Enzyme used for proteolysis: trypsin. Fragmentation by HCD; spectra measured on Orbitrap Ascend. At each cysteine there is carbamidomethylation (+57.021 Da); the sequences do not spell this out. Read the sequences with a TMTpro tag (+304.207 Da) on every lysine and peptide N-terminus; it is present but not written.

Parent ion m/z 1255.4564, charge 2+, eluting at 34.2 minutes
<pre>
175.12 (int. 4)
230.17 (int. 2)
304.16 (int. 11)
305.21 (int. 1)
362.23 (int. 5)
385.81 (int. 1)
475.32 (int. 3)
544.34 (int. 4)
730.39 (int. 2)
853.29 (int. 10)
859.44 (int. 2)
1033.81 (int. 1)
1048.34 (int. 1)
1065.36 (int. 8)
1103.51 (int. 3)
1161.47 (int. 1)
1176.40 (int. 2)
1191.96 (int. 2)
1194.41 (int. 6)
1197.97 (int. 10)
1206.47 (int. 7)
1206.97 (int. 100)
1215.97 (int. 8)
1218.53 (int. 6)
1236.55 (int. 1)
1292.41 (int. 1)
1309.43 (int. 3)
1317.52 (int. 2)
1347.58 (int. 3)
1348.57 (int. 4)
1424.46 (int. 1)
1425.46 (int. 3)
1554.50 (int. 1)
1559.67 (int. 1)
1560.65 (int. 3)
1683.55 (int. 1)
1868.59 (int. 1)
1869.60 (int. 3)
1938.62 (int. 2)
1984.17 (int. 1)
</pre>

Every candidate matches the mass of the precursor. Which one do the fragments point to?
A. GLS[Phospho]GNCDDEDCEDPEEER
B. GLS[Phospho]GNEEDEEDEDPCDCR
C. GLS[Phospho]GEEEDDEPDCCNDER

C.

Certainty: 99%
Peak assignments:
- y1, 175.12
- y2, 304.16
- intact tag, 305.21
- b1, 362.23
- b2, 475.32
- b3-98, 544.34
- b5-98, 730.39
- y6, 853.29
- b6-98, 859.44
- y8-17, 1048.34
- y8, 1065.36
- b8-98, 1103.51
- y9-18, 1176.40
- y9, 1194.41
- precursor-98^2, 1206.47
- b9-98, 1218.53
- y10-17, 1292.41
- y10, 1309.43
- b10-98, 1347.58
- b10-98+i, 1348.57
- y11, 1424.46
- b12-98, 1559.67
- y15, 1868.59